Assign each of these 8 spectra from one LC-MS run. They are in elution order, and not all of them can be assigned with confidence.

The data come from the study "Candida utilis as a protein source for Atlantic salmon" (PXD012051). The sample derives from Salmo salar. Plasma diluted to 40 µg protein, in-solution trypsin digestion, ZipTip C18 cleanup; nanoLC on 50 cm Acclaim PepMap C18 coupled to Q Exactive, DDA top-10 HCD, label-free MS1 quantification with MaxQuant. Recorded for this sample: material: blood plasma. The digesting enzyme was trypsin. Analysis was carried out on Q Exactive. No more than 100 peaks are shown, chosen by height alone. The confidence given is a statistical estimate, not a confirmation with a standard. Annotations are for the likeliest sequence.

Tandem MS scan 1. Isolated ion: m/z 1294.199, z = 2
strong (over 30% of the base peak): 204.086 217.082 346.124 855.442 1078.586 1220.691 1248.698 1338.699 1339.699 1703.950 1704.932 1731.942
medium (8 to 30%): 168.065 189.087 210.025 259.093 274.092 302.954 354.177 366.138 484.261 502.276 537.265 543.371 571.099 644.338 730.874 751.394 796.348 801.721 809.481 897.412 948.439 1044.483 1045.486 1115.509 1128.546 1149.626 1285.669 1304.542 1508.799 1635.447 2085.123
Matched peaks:
502.28	y4
855.44	y7 +PQQ
1128.55	y9 +C[Carbamidomethyl]L
1338.70	y11 +PI
1508.80	y13 +AV
809.48	b7
1078.59	b10 +GPD
1149.63	b11 +A
1248.70	b12 +V
1731.94	b16
2085.12	b19 +PQQ
1220.69	a12
1703.95	a16
354.18	internal PQQ
484.26	internal PIC[Carbamidomethyl]L
1339.70	y11 M+1
Plausible peptides:
1) LREPVTLGPDAVPIC[Carbamidomethyl]LPQQHFAK selected as M+1 (fairly high, 90%)
Molecular formula: C117H188N32O32S | Theoretical neutral mass: 2585.3788 Da | Bonds covered: 7 of 22 | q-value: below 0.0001 | Protein match: Coagulation factor VIIi (f7i, A0ABM3D8P3)

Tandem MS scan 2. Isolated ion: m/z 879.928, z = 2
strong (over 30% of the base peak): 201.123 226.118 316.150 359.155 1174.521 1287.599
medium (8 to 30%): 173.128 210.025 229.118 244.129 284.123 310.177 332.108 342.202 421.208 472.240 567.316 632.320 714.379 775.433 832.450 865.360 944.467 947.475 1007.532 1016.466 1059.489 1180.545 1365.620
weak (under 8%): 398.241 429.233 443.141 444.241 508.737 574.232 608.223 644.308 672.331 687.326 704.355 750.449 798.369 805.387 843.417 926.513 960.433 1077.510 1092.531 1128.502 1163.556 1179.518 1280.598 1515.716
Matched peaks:
310.18	y2 +YK
567.32	y4 +KE
714.38	y5 +F
843.42	y6 +E
944.47	y7 +T
1059.49	y8 +D
1174.52	y9 +D
1287.60	y10 +L
644.31	y10^2+
1515.72	y12 +DL
244.13	b2 +[Carbamyl]-SI
359.16	b3 +D
472.24	b4 +L
421.21	y3-H2O
226.12	b2-H2O
798.37	b13-NH3^2+
444.24	a4
201.12	internal ID-CO
229.12	internal ID
332.11	internal DDT
342.20	internal IDL
Plausible peptides:
1) [Carbamyl]-SIDLLDDTEFKEYK (fairly high, 85%)
Molecular formula: C78H119N17O29 | Theoretical neutral mass: 1757.8360 Da | Bonds covered: 10 of 13 | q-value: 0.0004 | Protein match: Apolipoprotein A-I (APOA1, B5XBH3)

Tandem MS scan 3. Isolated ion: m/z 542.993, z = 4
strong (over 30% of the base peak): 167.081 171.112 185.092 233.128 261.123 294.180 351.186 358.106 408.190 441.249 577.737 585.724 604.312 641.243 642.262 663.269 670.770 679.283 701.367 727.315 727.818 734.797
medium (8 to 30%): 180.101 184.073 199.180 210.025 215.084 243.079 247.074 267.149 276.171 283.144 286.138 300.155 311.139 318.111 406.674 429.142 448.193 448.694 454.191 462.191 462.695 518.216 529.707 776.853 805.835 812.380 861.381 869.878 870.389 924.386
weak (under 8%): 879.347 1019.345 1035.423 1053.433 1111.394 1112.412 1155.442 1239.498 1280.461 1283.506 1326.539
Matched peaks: none
Plausible peptides: none found

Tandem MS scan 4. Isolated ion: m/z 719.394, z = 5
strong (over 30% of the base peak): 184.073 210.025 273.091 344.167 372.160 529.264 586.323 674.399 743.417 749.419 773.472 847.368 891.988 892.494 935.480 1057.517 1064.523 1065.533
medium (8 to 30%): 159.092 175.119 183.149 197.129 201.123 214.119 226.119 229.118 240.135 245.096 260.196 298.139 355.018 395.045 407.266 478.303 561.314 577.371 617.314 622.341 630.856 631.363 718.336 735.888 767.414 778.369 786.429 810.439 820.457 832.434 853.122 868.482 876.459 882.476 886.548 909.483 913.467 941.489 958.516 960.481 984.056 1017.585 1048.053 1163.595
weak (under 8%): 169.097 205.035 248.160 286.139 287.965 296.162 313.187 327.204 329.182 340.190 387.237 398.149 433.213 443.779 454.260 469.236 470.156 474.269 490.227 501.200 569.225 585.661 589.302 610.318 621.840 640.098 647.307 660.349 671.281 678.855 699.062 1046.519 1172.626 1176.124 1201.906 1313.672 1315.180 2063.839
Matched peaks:
474.27	y4
589.30	y5 +D
847.37	y7 +EE
960.48	y8 +I
1057.52	y9 +P
529.26	y9^2+
561.31	b5
674.40	b6 +L
773.47	b7 +V
387.24	b7^2+
886.55	b8 +L
443.78	b8^2+
1017.59	b9 +M
630.86	b11^2+ +KD
743.42	b13^2+ +PQ
891.99	b16^2+ +PAE
984.06	b18^2+ +LA
1048.05	b19^2+ +Q
699.06	b19^3+
201.12	y2-NH3
329.18	y3-NH3
622.34	b11-NH3^2+
214.12	internal AAA
298.14	internal PAE
313.19	internal LAQ
327.20	internal LAAA
340.19	internal PIE
610.32	internal PAELAQ
631.36	b11^2+ M+1
892.49	b16^2+ M+1
Plausible peptides:
1) RVAAYLVLMKDPQPAELAQLAAALPIEEDQQAK selected as M+2 (fairly high, 90%)
Molecular formula: C160H264N42O49S | Theoretical neutral mass: 3589.9178 Da | Bonds covered: 15 of 32 | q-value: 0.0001

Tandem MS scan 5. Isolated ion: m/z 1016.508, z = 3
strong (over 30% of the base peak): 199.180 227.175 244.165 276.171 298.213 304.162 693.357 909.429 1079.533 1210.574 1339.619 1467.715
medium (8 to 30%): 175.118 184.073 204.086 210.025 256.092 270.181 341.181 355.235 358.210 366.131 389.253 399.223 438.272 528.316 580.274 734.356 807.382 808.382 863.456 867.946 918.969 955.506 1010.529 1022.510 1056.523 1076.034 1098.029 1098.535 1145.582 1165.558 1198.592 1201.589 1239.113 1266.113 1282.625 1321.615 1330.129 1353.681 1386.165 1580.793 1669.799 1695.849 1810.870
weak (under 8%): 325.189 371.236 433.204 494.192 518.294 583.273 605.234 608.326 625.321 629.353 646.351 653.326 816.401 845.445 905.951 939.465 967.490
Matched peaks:
175.12	y1 +R
304.16	y2 +E
433.20	y3 +E
580.27	y4 +F
693.36	y5 +L
808.38	y6 +D
909.43	y7 +T
1022.51	y8 +L
1079.53	y9 +G
1210.57	y10 +M
1339.62	y11 +E
1467.72	y12 +K
734.36	y12^2+
1580.79	y13 +L
1076.03	y18^2+
1386.17	y23^2+
276.17	b2 +FK
389.25	b3 +L
518.29	b4 +E
646.35	b5 +Q
918.97	b15^2+
1321.62	y11-H2O
371.24	b3-H2O
845.45	b14-H2O^2+
199.18	internal LI-CO
227.18	internal LI
366.13	internal SYD
Plausible peptides:
1) FKLEQSYDLIDNLKEMGLTDLFEER selected as M+1 (fairly high, 85%)
Molecular formula: C136H212N32O45S | Theoretical neutral mass: 3045.5005 Da | Bonds covered: 18 of 24 | Protein match: Heparin cofactor 2 (LOC106603687, A0A1S3RLE8)

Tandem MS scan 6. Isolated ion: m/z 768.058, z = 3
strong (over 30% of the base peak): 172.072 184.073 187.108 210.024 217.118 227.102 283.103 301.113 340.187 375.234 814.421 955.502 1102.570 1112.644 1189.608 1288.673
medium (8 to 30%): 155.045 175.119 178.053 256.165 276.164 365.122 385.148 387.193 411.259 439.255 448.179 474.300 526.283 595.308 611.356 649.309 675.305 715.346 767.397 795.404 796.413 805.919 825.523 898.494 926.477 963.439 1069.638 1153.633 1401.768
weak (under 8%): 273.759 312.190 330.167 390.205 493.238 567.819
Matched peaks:
175.12	y1 +R
276.16	y2 +T
375.23	y3 +V
474.30	y4 +V
611.36	y5 +H
898.49	y7 +TW
955.50	y8 +G
1102.57	y9 +F
1189.61	y10 +S
595.31	y10^2+
1288.67	y11 +V
1401.77	y12 +I
814.42	y14^2+ +PE
301.11	b3 +[Formyl]-SGQ
448.18	b4 +F
675.31	b6 +NL
805.92	y14-NH3^2+
155.05	b2-H2O
283.10	b3-H2O
187.11	internal VS
227.10	internal PE
340.19	internal LPE
439.26	internal PEIV
526.28	internal PEIVS
Plausible peptides:
1) [Formyl]-SGQFNLPEIVSFGTWHVVTR (fairly high, 85%)
2) S[Formyl]GQFNLPEIVSFGTWHVVTR (very low, 5%)
Molecular formula: C106H156N28O30 | Theoretical neutral mass: 2301.1542 Da | Bonds covered: 14 of 19 | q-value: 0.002

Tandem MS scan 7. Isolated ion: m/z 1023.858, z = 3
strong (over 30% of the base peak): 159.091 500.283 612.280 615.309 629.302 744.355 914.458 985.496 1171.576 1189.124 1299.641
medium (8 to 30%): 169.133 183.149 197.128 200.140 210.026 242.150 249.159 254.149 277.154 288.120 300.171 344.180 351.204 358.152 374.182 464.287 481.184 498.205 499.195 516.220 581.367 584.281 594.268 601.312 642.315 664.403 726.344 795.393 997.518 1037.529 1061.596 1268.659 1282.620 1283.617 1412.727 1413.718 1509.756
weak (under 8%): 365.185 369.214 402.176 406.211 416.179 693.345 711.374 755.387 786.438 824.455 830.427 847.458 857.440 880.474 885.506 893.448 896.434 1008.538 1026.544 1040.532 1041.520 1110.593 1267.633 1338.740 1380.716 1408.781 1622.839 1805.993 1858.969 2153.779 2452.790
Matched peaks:
795.39	y7
1037.53	y9 +NK
1267.63	y11 +MV
1380.72	y12 +L
1509.76	y13 +E
755.39	y13^2+
1622.84	y14 +L
1040.53	y18^2+
1189.12	y21^2+ +PSL
277.15	b2 +YL
249.16	a2
Plausible peptides:
1) YLTGEQPSLTENLLELMVNKFSGEVEK selected as M+1 (fairly high, 90%)
Molecular formula: C136H218N32O46S | Theoretical neutral mass: 3067.5424 Da | Bonds covered: 9 of 26 | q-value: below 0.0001 | Protein match: EGF-like domain-containing protein (LOC106606371, A0A1S3S0Q1)

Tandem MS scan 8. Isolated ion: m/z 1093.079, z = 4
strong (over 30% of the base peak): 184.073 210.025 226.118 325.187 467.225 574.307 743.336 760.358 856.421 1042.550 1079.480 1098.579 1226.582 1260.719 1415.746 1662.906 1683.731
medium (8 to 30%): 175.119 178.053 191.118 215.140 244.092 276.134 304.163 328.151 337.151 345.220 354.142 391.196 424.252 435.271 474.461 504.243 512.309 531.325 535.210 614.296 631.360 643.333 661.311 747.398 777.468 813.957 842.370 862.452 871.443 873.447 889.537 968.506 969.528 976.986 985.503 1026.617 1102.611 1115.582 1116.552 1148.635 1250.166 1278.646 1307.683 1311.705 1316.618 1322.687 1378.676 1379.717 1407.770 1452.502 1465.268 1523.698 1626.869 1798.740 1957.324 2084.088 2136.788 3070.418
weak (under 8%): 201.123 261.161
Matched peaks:
175.12	y1 +R
435.27	y3 +FL
889.54	y7
1026.62	y8 +H
1260.72	y10 +PH
1407.77	y11 +F
2084.09	y17
1042.55	y17^2+
1148.64	y19^2+ +VI
1415.75	y24^2+
1465.27	y25^2+ +V
760.36	b7
873.45	b8 +L
1115.58	b10 +IE
862.45	y14-NH3^2+
976.99	y16-H2O^2+
354.14	b4-NH3
467.23	b5-NH3
614.30	b6-NH3
743.34	b7-NH3
856.42	b8-NH3
968.51	b9-H2O
1322.69	b12-H2O
304.16	internal GFV
325.19	internal PQV
424.25	internal PQVV
504.24	internal NLFE
Plausible peptides:
1) QGANLFELIEPQVVSQDGFVIIQ[Deamidated]TDFAFPHHLLVEFLR selected as M+1 (low, 45%)
2) QGANLFELIEPQVVSQDGFVIIQTDFAFPHHLLVEFLR selected as M+2 (low, 40%)
Protein match: Cholesteryl ester transfer protein (LOC106560849, A0A1S3KM58)